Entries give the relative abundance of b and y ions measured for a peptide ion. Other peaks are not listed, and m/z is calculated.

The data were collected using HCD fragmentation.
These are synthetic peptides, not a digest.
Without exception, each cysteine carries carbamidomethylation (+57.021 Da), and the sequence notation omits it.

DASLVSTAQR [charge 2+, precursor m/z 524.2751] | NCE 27
175.119[2%] = y1
187.071[14%] = b2
274.103[25%] = b3
303.178[2%] = y2
331.185[3%] = y6^2
374.215[6%] = y3
387.187[18%] = b4
387.727[1%] = y7^2
431.243[3%] = y8^2
475.262[12%] = y4
486.256[8%] = b5
562.294[100%] = y5
573.288[1%] = b6
661.363[85%] = y6
774.447[19%] = y7
861.479[18%] = y8

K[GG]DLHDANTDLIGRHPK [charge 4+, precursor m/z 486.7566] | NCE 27
147.113[5%] = y1
244.166[35%] = y2
297.677[3%] = y5^2
304.661[5%] = b4^2
354.219[3%] = y6^2
358.172[6%] = b2
362.175[3%] = b5^2
381.224[1%] = y3
397.693[3%] = b6^2
410.761[30%] = y7^2
454.715[3%] = b7^2
471.256[7%] = b3
491.923[20%] = y13^3
505.239[2%] = b8^2
518.799[8%] = y9^2
529.618[65%] = y14^3
562.752[9%] = b9^2
567.620[4%] = b14^3
567.960[24%] = y15^3
575.820[19%] = y10^2
594.347[20%] = y5
608.315[3%] = b4
611.339[100%] = y11^2
619.294[3%] = b10^2
668.852[47%] = y12^2
707.431[8%] = y6
737.381[11%] = y13^2
782.397[3%] = b13^2
793.924[18%] = y14^2
820.515[2%] = y7
851.437[10%] = y15^2
908.422[1%] = b7
1124.497[1%] = b9

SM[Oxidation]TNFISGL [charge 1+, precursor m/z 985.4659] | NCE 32
235.075[47%] = b2
276.155[9%] = y3
336.122[14%] = b3
450.165[33%] = b4
597.234[100%] = b5
710.318[12%] = b6

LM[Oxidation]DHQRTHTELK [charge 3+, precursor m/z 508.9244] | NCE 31
147.113[43%] = y1
260.197[55%] = y2
261.127[11%] = b2
376.154[11%] = b3
399.190[4%] = b6^2
442.751[6%] = y7^2
490.287[9%] = y4
506.780[17%] = y8^2
513.213[2%] = b4
518.243[6%] = b8^2
568.767[9%] = b9^2
575.310[53%] = y9^2
627.346[2%] = y5
632.823[81%] = y10^2
633.288[100%] = b10^2
689.830[19%] = b11^2
706.341[47%] = y11^2
728.394[2%] = y6
797.372[2%] = b6
898.420[2%] = b7

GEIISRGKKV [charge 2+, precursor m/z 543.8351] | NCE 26
187.071[12%] = b2
246.181[29%] = y2
300.155[16%] = b3
394.261[10%] = y7^2
450.803[26%] = y8^2
485.296[100%] = b9^2
515.324[7%] = y9^2
674.431[25%] = y6
787.515[33%] = y7
841.489[57%] = b8
900.599[15%] = y8

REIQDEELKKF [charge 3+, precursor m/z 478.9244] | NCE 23
166.086[49%] = y1
264.150[19%] = b4^2
268.184[24%] = y4^2
286.151[8%] = b2
294.181[22%] = y2
321.664[11%] = b5^2
332.705[24%] = y5^2
386.185[9%] = b6^2
397.226[100%] = y6^2
399.235[41%] = b3
422.276[16%] = y3
450.707[4%] = b7^2
454.740[11%] = y7^2
518.769[2%] = y8^2
527.294[21%] = b4
535.360[15%] = y4
575.311[1%] = y9^2
635.344[34%] = b10^2
642.321[47%] = b5
664.403[15%] = y5
771.363[14%] = b6
793.445[5%] = y6
900.406[11%] = b7
908.472[10%] = y7
1013.490[8%] = b8
1141.585[2%] = b9

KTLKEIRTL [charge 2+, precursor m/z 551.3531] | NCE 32
230.150[12%] = b2
343.234[7%] = b3
380.240[14%] = y6^2
389.251[8%] = y3
435.282[6%] = b7^2
436.782[12%] = y7^2
471.329[4%] = b4
485.806[8%] = b8^2
487.306[31%] = y8^2
502.335[39%] = y4
600.372[4%] = b5
631.377[61%] = y5
759.472[82%] = y6
872.556[100%] = y7
973.604[89%] = y8

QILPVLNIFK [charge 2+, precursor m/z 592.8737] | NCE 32
147.113[9%] = y1
242.150[35%] = b2
294.181[12%] = y2
355.234[12%] = b3
407.265[3%] = y3
415.760[51%] = y7^2
472.302[3%] = y8^2
521.308[11%] = y4
634.392[22%] = y5
733.461[10%] = y6
830.513[100%] = y7
943.598[39%] = y8

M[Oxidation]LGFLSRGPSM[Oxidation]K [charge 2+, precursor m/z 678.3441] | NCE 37
147.113[20%] = y1
261.127[100%] = b2
294.148[9%] = y2
318.148[45%] = b3
346.181[2%] = y6^2
381.180[3%] = y3
446.239[3%] = y8^2
465.217[9%] = b4
478.233[3%] = y4
519.774[3%] = y9^2
535.254[9%] = y5
548.284[14%] = y10^2
604.826[8%] = y11^2
691.356[6%] = y6
778.388[32%] = y7
878.455[5%] = b8
891.472[31%] = y8
1038.540[12%] = y9
1062.540[6%] = b10
1095.562[54%] = y10
1208.646[5%] = y11

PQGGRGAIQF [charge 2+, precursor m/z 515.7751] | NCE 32
166.086[32%] = y1
226.119[30%] = b2
294.145[5%] = y2
312.664[12%] = b7^2
369.206[18%] = b8^2
433.236[31%] = b9^2
624.321[25%] = b7
737.405[59%] = b8
805.432[100%] = y8
865.464[18%] = b9
933.490[53%] = y9

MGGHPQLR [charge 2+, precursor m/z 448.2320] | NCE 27
175.119[8%] = y1
189.069[2%] = b2
246.091[2%] = b3
257.161[2%] = y4^2
288.203[2%] = y2
325.690[16%] = y5^2
354.201[11%] = y6^2
382.712[27%] = y7^2
383.150[30%] = b4
416.262[2%] = y3
513.314[100%] = y4
608.261[2%] = b6
650.373[3%] = y5
707.395[4%] = y6
721.345[3%] = b7
764.416[16%] = y7

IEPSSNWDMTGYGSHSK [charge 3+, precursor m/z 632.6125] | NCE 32
147.113[6%] = y1
234.145[17%] = y2
243.134[100%] = b2
258.132[2%] = y5^2
339.664[7%] = y6^2
371.204[18%] = y3
418.698[13%] = y8^2
458.236[11%] = y4
484.219[4%] = y9^2
515.257[51%] = y5
541.732[2%] = y10^2
628.294[2%] = b6
634.772[6%] = y11^2
678.321[25%] = y6
691.793[4%] = y12^2
735.342[87%] = y7
778.825[13%] = y14^2
827.352[92%] = y15^2
836.390[58%] = y8
891.873[1%] = y16^2
929.400[3%] = b8
967.430[32%] = y9
1082.457[34%] = y10
1268.536[14%] = y11
1382.579[5%] = y12
1469.611[5%] = y13
1556.643[4%] = y14